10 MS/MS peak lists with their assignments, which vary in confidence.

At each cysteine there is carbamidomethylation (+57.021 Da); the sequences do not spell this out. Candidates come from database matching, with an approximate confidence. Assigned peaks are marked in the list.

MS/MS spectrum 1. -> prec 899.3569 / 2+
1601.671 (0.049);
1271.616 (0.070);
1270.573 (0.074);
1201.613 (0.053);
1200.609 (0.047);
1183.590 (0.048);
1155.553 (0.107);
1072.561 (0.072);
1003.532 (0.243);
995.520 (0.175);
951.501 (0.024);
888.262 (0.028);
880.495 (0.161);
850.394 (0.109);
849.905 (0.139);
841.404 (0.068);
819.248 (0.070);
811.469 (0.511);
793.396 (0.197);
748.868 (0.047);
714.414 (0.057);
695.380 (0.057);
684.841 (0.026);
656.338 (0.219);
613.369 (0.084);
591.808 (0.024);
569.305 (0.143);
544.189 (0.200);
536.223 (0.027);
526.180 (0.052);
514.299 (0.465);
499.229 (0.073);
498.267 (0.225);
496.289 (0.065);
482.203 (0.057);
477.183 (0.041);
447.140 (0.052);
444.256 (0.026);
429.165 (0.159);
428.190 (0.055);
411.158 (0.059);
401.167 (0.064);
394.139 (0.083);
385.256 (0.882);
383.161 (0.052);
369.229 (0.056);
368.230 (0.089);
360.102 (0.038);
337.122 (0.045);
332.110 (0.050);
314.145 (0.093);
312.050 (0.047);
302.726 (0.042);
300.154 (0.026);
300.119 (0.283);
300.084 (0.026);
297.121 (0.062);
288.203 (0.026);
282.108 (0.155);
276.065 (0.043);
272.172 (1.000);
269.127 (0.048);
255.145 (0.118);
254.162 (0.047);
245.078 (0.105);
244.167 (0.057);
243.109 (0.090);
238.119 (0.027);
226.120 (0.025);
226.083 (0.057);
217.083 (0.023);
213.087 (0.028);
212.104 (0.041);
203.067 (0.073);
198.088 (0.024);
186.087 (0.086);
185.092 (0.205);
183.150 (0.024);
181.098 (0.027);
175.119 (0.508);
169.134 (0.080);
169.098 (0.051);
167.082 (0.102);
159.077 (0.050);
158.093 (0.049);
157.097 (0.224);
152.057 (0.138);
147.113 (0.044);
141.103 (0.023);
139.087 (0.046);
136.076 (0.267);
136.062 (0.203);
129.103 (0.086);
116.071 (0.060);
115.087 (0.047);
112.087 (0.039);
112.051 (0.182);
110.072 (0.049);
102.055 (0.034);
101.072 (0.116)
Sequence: no reliable match
Observed mass: 1796.699 Da

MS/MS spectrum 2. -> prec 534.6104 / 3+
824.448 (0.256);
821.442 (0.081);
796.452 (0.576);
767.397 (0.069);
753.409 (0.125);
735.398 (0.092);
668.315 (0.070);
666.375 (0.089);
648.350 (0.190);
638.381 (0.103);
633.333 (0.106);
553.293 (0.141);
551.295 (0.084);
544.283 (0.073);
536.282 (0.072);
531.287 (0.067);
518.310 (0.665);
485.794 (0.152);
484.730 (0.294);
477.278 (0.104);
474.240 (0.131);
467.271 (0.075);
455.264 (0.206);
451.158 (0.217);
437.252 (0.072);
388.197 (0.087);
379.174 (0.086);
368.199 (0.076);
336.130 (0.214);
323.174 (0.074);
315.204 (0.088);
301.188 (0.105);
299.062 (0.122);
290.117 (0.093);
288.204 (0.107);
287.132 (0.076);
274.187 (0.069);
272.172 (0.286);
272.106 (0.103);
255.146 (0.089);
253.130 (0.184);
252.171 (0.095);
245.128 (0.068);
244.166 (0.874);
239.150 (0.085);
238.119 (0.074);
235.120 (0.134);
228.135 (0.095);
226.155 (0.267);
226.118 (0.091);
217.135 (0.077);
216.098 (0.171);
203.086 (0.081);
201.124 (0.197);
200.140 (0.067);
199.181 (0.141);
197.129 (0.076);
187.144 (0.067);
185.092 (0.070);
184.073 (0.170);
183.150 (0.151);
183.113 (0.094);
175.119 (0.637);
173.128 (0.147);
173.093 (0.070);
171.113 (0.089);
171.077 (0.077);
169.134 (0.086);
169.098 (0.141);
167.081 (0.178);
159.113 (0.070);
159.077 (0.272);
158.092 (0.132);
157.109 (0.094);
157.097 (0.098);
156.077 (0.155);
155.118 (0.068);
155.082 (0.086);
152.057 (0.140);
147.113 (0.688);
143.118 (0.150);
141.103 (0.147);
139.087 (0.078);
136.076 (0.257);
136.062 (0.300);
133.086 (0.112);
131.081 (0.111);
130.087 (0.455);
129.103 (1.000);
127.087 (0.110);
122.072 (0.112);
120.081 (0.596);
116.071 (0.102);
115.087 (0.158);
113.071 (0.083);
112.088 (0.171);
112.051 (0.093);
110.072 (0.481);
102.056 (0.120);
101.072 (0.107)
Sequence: no reliable match
Observed mass: 1600.809 Da

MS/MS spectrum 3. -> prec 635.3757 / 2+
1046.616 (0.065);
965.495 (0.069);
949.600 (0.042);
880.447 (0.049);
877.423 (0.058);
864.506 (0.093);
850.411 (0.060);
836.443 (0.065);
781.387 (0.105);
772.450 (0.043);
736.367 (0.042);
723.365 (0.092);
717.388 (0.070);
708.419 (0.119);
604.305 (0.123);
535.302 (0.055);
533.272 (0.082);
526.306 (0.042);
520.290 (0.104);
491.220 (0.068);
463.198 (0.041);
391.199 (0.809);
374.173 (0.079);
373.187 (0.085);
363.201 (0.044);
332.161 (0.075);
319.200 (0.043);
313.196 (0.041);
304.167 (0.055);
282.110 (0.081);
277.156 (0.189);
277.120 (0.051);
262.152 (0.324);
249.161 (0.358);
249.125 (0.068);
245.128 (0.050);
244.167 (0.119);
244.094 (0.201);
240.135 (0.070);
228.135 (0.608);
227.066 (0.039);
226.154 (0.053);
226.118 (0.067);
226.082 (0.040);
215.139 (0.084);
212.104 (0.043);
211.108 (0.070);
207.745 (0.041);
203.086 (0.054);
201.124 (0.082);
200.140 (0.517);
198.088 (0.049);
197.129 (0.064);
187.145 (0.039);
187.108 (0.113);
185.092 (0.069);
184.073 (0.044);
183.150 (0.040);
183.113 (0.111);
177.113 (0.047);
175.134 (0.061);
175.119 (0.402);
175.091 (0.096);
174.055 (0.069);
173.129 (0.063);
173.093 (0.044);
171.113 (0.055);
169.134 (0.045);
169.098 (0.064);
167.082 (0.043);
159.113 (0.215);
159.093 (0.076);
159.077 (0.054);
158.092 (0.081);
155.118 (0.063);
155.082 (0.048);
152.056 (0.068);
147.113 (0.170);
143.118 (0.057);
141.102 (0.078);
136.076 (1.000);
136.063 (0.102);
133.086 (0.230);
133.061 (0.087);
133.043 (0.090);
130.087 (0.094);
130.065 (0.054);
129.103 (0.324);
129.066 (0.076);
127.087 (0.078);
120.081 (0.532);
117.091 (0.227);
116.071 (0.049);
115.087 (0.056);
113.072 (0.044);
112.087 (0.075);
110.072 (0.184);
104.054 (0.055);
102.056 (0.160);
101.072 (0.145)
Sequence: no reliable match
Observed mass: 1268.737 Da

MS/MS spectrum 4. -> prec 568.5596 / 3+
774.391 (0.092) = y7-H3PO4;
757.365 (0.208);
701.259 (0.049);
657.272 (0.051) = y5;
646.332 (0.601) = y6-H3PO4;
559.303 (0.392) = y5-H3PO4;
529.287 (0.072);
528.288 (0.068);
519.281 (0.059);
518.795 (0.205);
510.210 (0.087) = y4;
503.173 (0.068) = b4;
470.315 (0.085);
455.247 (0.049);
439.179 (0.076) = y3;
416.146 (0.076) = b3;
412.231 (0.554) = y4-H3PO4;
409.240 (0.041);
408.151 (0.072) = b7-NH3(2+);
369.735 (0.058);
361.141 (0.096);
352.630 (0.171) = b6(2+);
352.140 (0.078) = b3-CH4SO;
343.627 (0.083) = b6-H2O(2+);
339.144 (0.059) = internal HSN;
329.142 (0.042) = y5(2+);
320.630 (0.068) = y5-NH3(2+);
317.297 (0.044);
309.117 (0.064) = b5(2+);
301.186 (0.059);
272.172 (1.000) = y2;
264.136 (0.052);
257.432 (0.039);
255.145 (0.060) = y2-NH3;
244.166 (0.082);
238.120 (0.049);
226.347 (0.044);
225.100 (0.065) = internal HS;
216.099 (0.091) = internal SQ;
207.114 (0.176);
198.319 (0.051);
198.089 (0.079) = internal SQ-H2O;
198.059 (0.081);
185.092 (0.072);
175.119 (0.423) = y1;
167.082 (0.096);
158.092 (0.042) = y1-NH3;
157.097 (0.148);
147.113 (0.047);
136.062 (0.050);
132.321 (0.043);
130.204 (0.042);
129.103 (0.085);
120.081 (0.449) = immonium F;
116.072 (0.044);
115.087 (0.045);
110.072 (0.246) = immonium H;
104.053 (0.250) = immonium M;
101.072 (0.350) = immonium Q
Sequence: M[Oxidation]MHSNSQQSFAS[Phospho]PR
Reliability: tentative, 55%
Other contenders: MM[Oxidation]HSNSQQSFAS[Phospho]PR (tentative, 45%)
Too few site-determining ions to place the modification firmly.
Observed mass: 1702.657 Da

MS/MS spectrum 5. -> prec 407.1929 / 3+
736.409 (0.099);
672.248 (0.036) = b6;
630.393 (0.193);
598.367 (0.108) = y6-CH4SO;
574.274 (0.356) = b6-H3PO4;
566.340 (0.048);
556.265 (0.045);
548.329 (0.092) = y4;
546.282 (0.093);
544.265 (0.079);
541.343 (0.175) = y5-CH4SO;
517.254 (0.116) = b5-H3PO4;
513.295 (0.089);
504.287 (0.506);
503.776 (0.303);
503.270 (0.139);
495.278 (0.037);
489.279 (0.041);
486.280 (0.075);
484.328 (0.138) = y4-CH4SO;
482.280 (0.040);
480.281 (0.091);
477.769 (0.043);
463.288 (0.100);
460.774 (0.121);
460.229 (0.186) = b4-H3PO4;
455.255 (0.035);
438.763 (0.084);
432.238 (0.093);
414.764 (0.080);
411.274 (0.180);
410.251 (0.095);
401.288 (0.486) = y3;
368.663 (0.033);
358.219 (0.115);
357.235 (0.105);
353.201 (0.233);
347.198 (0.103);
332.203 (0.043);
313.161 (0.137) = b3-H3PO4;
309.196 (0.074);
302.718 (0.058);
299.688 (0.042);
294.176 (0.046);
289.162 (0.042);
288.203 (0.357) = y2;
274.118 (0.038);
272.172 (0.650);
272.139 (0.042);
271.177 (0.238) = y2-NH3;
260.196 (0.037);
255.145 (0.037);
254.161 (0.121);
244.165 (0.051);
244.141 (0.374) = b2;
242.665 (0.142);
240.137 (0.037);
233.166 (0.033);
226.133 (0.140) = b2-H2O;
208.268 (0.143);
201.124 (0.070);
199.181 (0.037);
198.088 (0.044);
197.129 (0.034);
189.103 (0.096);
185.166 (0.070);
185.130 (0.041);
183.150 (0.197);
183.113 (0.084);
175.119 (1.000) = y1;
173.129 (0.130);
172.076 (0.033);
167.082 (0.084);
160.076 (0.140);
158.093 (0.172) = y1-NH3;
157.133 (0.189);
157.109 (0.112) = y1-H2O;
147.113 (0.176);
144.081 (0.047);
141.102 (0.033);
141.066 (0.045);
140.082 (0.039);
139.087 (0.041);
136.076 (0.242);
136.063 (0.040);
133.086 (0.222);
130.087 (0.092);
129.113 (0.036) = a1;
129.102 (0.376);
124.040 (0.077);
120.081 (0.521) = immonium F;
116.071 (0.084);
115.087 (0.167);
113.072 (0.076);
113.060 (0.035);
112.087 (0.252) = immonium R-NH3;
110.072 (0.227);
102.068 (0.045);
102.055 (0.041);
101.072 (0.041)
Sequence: RSS[Phospho]FGGM[Oxidation]LLR
Reliability: fair, 80%
Other contenders: RS[Phospho]SFGGM[Oxidation]LLR (speculative, 20%)
Too few site-determining ions to place the modification firmly.
Observed mass: 1218.557 Da

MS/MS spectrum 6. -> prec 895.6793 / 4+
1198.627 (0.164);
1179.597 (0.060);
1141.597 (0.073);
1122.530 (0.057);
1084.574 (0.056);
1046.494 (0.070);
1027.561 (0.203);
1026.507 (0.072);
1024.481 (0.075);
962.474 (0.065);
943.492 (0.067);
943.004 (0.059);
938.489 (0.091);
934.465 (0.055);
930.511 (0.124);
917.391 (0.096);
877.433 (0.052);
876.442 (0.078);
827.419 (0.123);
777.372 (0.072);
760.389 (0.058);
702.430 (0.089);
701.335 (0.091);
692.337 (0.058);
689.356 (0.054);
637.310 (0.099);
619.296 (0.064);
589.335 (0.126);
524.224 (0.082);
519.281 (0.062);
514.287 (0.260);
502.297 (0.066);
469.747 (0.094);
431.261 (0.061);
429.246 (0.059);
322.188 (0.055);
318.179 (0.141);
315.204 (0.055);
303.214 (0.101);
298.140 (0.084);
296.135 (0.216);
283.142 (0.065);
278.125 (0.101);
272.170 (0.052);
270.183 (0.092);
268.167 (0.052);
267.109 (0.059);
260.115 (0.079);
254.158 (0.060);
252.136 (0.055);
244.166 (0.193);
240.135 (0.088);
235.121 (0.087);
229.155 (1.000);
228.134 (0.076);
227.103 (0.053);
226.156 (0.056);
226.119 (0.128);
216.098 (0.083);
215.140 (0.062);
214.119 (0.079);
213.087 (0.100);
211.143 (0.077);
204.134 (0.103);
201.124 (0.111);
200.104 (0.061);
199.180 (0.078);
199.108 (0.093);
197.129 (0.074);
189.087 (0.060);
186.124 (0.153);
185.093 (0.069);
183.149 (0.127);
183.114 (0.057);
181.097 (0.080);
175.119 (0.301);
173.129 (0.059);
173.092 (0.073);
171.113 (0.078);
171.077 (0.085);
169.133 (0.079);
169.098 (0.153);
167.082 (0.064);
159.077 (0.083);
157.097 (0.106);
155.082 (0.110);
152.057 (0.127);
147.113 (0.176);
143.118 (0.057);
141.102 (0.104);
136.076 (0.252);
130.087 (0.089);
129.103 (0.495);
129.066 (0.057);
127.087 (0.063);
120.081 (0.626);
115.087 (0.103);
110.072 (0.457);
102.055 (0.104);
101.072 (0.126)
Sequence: none found
Observed mass: 3578.688 Da

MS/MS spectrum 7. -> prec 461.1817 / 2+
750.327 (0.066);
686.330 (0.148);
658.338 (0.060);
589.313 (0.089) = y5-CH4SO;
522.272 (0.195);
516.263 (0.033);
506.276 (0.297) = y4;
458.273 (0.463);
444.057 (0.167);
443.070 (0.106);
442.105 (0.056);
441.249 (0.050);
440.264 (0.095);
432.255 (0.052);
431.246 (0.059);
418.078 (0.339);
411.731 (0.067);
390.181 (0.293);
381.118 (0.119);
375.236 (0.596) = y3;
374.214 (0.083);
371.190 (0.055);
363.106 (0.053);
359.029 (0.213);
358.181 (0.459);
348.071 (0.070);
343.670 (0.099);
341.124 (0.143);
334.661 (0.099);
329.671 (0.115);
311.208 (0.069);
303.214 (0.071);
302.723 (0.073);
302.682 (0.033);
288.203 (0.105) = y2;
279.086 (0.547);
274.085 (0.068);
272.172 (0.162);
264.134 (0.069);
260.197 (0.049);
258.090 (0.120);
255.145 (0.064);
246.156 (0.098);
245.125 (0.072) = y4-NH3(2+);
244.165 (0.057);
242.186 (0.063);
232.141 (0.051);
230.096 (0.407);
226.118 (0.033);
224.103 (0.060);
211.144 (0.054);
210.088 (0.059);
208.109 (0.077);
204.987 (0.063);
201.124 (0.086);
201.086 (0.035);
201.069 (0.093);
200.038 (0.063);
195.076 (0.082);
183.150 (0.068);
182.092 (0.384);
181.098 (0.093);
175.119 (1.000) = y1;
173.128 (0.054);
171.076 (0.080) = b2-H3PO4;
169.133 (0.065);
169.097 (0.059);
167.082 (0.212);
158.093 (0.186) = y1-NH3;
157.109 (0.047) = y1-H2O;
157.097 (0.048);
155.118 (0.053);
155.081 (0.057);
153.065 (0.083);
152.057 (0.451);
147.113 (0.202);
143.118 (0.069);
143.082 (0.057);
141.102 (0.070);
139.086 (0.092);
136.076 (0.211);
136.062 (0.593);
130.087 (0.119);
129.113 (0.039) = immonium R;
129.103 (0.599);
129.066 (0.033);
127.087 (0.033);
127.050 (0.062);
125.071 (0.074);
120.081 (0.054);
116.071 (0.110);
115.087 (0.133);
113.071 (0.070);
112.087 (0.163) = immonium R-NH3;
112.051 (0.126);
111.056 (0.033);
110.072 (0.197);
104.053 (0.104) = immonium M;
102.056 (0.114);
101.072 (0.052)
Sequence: TS[Phospho]M[Oxidation]MSLR
Reliability: tentative, 45%
Other contenders: T[Phospho]SMM[Oxidation]SLR (speculative, 35%); T[Phospho]SM[Oxidation]MSLR (speculative, 15%)
Too few site-determining ions to place the modification firmly.
Observed mass: 920.349 Da

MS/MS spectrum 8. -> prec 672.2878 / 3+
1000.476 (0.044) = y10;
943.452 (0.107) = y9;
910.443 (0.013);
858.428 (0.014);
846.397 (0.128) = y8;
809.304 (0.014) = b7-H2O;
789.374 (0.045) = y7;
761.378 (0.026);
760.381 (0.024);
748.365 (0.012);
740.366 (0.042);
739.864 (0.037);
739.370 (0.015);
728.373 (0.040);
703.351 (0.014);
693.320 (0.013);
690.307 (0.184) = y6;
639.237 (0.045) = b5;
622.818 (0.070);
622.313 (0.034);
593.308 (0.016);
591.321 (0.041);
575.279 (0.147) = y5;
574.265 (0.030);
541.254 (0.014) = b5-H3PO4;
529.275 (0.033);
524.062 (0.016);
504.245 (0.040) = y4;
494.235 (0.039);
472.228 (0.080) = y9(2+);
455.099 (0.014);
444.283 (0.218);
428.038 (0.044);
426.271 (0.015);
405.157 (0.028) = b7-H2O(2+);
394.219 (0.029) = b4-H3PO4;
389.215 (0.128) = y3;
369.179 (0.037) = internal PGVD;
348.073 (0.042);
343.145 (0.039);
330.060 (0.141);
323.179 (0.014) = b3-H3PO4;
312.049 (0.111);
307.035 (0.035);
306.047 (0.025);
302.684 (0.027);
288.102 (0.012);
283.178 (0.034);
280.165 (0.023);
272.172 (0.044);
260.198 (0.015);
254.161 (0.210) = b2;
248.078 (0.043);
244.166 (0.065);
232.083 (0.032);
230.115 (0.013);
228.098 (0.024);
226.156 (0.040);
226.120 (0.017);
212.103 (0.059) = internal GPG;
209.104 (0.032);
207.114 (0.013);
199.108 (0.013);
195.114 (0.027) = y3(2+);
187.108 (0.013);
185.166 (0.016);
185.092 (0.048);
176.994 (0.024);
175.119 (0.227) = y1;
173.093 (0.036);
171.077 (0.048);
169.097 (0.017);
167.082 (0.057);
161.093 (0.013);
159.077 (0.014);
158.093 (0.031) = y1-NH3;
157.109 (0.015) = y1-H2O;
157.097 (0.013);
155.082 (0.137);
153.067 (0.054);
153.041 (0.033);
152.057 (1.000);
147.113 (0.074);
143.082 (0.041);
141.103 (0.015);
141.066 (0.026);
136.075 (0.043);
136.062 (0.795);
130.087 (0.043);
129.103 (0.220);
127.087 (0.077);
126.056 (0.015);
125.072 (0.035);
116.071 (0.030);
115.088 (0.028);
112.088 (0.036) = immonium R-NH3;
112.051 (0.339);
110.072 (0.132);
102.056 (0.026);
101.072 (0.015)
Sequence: RPS[Phospho]AM[Oxidation]STSTGPGVDADVDR
Reliability: good, 95%
Chemical formula: C76H128N25O35PS | Explained intensity: 25% | Observed mass: 2013.842 Da | Order not shown by the fragments: R1-P2, S3-M5, S6-T9, V17-D18

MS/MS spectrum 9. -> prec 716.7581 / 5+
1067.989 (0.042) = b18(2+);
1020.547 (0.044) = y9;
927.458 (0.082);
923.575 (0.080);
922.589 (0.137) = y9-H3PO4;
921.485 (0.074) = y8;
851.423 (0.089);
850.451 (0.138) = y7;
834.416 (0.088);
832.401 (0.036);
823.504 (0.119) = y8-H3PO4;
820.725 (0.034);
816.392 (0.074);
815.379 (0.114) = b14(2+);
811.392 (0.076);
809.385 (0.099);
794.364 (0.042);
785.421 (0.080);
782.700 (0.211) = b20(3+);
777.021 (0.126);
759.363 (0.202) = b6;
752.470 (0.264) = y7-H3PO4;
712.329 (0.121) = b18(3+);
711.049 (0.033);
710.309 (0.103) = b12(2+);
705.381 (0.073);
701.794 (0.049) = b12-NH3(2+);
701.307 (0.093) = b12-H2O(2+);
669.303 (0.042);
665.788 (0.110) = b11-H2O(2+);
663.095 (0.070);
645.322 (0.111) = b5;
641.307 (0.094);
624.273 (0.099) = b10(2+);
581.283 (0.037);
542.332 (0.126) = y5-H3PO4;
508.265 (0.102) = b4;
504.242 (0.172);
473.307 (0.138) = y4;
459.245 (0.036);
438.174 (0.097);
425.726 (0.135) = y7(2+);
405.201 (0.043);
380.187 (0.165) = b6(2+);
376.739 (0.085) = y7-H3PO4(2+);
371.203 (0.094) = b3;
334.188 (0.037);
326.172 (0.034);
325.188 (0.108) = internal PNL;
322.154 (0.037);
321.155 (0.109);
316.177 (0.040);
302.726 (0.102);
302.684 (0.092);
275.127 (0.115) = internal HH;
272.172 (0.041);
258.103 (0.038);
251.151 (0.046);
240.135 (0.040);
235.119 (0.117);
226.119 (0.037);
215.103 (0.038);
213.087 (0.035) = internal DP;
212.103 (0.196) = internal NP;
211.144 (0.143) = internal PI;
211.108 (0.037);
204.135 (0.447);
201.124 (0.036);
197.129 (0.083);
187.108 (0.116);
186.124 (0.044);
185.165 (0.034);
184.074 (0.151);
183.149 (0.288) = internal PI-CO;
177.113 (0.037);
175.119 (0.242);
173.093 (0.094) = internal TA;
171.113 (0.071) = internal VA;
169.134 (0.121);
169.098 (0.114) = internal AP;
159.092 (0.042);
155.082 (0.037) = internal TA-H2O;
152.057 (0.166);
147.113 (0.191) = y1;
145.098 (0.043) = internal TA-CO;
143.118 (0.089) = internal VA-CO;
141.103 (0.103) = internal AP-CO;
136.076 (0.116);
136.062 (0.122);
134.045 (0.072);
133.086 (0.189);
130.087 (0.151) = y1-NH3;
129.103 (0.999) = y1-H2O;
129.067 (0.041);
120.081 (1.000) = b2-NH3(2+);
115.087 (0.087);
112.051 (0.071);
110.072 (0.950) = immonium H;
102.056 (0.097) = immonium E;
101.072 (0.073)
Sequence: VRDHHNPM[Oxidation]EDTAPIKFDDPNLVVAPLS[Phospho]PTKK with an M+2 precursor
Reliability: firm, 98%
Chemical formula: C154H246N43O51PS | Explained intensity: 62% | Observed mass: 3578.754 Da (M+2 peak) | Order not shown by the fragments: V1-D3, P7-D10, T11-A12, P13-I14, K15-D18, P19-N20, L21-V22, P25-S27, P28-K30

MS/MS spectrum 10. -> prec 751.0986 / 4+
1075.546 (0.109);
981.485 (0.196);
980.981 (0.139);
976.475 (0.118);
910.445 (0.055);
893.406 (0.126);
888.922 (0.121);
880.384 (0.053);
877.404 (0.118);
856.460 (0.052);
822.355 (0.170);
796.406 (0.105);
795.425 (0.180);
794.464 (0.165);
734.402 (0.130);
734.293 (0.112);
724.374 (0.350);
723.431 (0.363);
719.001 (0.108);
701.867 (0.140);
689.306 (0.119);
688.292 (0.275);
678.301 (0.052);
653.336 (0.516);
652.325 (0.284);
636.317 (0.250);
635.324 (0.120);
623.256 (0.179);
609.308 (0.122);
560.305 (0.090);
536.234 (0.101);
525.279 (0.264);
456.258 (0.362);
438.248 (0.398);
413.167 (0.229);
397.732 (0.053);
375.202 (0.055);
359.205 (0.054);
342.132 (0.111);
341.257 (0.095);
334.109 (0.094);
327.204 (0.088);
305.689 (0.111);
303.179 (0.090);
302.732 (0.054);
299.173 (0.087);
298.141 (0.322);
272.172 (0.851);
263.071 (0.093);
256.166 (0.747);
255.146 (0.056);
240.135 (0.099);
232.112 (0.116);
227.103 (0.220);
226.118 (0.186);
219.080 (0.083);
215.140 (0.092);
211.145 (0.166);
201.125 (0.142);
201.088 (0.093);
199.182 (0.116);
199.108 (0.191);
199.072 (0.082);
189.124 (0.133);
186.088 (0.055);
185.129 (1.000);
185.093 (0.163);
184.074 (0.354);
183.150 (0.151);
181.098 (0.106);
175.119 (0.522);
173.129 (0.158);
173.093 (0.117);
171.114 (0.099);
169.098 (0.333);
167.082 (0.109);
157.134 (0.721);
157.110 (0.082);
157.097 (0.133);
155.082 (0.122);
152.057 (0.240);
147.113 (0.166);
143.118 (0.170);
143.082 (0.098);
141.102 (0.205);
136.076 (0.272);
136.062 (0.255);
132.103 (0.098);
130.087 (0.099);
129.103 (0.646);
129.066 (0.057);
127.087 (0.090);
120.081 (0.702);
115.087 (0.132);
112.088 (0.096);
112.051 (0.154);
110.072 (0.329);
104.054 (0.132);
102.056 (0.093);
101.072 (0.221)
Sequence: unidentified
Observed mass: 3000.365 Da

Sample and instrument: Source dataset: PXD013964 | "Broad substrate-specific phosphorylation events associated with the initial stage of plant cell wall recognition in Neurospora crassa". Origin (species): Neurospora crassa. Mycelia lysed, reduced, alkylated, trypsin digested, C18 desalted; 200 µg peptides enriched for phosphopeptides by Fe3+-NTA IMAC; label-free LC-MS/MS on Q Exactive (HF) for global and phospho-proteome.